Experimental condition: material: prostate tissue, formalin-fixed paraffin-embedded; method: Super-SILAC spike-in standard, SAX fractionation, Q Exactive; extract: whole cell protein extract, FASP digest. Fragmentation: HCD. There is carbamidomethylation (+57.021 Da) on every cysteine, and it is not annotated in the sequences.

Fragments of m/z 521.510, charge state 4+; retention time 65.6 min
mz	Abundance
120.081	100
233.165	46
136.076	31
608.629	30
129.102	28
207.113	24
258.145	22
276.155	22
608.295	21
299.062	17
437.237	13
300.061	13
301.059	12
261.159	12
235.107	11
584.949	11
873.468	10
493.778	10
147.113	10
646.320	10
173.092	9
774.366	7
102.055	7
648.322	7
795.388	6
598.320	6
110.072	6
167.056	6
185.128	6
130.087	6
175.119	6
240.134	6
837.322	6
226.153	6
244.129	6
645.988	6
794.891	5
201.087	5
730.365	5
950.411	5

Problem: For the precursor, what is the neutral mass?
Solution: 2082.011 Da, where the mass equals 4 times (m/z − 1.00728).

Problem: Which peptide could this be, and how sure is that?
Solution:
  FLAYEDKN(deam)DIPKEKDEK (almost certain)

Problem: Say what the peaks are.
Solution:
147.113,y1
276.155,y2
648.322,y5
873.468,y7
437.237,y7(2+)
493.778,y8(2+)
730.365,y12(2+)
794.891,y13(2+)
608.295,y15(3+)
645.988,y16(3+)
261.159,b2
129.102,y1-H2O
130.087,y1-NH3
258.145,y2-H2O
774.366,b13-NH3(2+)
233.165,a2
185.128,internal LA
207.113,internal AY-CO
226.153,internal PK
235.107,internal AY
244.129,internal DK
598.320,internal PKEKD
102.055,imm E
120.081,imm F
136.076,imm Y
608.629,y15(3+) M+1
646.320,y16(3+) M+1
795.388,y13(2+) M+1